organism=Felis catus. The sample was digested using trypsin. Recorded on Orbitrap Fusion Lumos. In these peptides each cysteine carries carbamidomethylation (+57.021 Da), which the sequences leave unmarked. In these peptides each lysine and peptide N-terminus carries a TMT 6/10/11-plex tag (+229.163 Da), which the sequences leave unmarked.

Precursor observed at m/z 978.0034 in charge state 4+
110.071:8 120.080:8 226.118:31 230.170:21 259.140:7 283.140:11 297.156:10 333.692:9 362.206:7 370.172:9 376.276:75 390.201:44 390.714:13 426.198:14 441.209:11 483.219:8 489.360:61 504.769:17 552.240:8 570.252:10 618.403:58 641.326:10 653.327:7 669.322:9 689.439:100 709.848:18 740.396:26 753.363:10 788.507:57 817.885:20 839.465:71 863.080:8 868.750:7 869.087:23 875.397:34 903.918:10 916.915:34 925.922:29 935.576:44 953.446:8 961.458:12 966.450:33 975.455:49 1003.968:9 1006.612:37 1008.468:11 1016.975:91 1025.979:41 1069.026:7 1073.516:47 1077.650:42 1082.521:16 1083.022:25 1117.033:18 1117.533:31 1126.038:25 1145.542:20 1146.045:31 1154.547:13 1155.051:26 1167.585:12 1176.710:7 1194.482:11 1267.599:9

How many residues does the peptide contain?
Residues: 33.

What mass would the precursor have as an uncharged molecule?
From (m/z − 1.00728) × 4 we get 3907.984 Da.

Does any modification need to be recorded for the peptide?
No.

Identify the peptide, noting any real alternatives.
- CPPGVVPACHNSEDTVTISGPQAEVAAFVAELK - secure, 99%

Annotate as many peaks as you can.
| m/z | ion |
|---|---|
| 110.07 | H immonium |
| 120.08 | F immonium |
| 226.12 | internal-PQ |
| 230.17 | tag ion |
| 283.14 | internal-GPQ |
| 297.16 | internal-PQA |
| 362.21 | a1 |
| 370.17 | internal-SGPQ |
| 376.28 | y1 |
| 390.20 | b1 |
| 426.20 | internal-PQAE |
| 489.36 | y2 |
| 618.40 | y3 |
| 641.33 | b4 |
| 689.44 | y4 |
| 709.85 | b11 2+ |
| 740.40 | b5 |
| 753.36 | b12 2+ |
| 788.51 | y5 |
| 817.89 | b13 2+ |
| 839.47 | b6 |
| 875.40 | b14 2+ |
| 916.92 | b15-H2O 2+ |
| 925.92 | b15 2+ |
| 935.58 | y6 |
| 966.45 | b16-H2O 2+ |
| 975.46 | b16 2+ |
| 1006.61 | y7 |
| 1016.98 | b17-H2O 2+ |
| 1025.98 | b17 2+ |
| 1073.52 | b18-H2O 2+ |
| 1077.65 | y8 |
| 1082.52 | b18 2+ |
| 1083.02 | b18 2+ 13C |
| 1117.03 | b19-H2O 2+ |
| 1117.53 | b19-NH3 2+ |
| 1126.04 | b19 2+ |
| 1145.54 | b20-H2O 2+ |
| 1146.05 | b20-NH3 2+ |
| 1154.55 | b20 2+ |
| 1155.05 | b20 2+ 13C |
| 1167.59 | b9 |
| 1176.71 | y9 |

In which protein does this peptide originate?
Fatty acid synthase (FASN, A0ABI7YDG3), residues 787 to 819.